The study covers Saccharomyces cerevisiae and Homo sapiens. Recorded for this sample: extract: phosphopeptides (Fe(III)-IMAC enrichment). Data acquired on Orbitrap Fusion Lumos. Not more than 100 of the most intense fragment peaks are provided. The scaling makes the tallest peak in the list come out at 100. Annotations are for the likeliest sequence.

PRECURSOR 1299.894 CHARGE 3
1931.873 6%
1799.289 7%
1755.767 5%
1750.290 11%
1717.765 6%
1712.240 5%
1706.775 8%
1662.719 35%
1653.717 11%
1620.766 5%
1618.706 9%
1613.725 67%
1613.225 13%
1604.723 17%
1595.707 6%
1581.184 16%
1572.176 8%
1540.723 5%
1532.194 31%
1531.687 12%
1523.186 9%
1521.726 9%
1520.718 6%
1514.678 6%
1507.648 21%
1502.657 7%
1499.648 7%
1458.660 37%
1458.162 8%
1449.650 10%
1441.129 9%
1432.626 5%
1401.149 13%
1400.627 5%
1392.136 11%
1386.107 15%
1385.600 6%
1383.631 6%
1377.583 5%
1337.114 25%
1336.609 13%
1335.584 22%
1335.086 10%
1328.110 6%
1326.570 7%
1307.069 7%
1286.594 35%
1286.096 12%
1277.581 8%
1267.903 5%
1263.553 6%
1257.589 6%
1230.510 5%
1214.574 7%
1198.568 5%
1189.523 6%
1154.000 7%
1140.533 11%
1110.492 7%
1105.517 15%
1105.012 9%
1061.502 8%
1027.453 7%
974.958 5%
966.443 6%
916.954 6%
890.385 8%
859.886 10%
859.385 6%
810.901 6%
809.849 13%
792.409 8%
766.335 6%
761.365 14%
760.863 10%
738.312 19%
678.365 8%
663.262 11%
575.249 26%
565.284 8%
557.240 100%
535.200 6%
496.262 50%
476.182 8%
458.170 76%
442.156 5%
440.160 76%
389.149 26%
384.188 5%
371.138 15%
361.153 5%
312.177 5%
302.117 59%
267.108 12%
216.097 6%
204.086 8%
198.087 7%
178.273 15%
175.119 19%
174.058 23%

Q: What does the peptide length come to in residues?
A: A total of 35 residues.

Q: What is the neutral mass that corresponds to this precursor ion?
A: 3896.660 Da, the result of (m/z minus 1.00728) times 3.

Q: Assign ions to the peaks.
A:
174.058,b1
175.119,y1
198.087,int QS-H2O
216.097,int QS
302.117,b2
312.177,y2
361.153,a3
371.138,b3-H2O
389.149,b3
458.170,b4-H2O
476.182,b4
496.262,y4
557.240,b5-H2O
565.284,y5-H3PO4
575.249,b5
663.262,y5
678.365,y6-H3PO4
738.312,b6
760.863,y14-H3PO4^2
761.365,y14-H3PO4^2+i
766.335,y13^2
792.409,y7-H3PO4
809.849,y14^2
859.385,y15^2
859.886,y15^2+i
890.385,y7
916.954,y17-H3PO4^2
1027.453,y8
1061.502,y20-H3PO4^2
1105.012,y21-H3PO4^2
1105.517,y21-H3PO4^2+i
1110.492,y20^2
1140.533,y22-H3PO4^2
1154.000,y21^2
1189.523,y22^2
1257.589,y24-H3PO4^2
1286.096,y25-H3PO4^2
1326.570,y11-NH3
1335.086,y25^2
1335.584,y25^2+i
1336.609,y26-H3PO4^2
1337.114,y26-H3PO4^2+i
1385.600,y26^2
1386.107,y26^2+i
1441.129,y27-NH3^2
1449.650,y27^2
1458.162,y28-H3PO4^2
1520.718,y14-H3PO4
1521.726,y14-H3PO4+i
1572.176,y29-NH3^2
1613.225,y30-H3PO4^2
1618.706,y14
1653.717,y30-NH3^2
1717.765,y15

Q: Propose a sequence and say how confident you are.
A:
1) (ac)-MQSSVYFDQTGSFASSSDNVVSSTTNTHNIS(ph)PSHR, probability 99%

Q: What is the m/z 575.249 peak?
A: The annotation at m/z 575.249 is b5, which stands for the first 5 residues (MQSSV), charge 1+.

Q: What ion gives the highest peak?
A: The identity of the m/z 557.240 peak is b5-H2O: the first 5 residues (MQSSV), charge 1+ after loss of water.